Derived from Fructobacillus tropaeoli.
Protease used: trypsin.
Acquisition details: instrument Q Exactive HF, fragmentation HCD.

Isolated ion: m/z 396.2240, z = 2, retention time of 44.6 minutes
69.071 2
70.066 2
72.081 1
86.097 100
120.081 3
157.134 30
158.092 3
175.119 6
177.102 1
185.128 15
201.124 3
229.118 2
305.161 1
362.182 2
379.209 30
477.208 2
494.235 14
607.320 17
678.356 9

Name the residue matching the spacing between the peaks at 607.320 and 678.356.
Gap 71.036: alanine (A), residue mass 71.037.

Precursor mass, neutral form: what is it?
790.433 Da, the result of (m/z minus 1.00728) times 2.

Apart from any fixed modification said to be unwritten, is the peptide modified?
The answer is no.

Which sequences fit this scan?
  LAIDGFR 99%

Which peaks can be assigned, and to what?
86.097 imm(L/I); 120.081 imm(F); 157.134 a2+; 158.092 y1-NH3+; 175.119 y1+; 185.128 b2+; 201.124 int ID-CO; 229.118 int ID; 305.161 y2-NH3+; 362.182 y3-NH3+; 379.209 y3+; 477.208 y4-NH3+; 494.235 y4+; 607.320 y5+; 678.356 y6+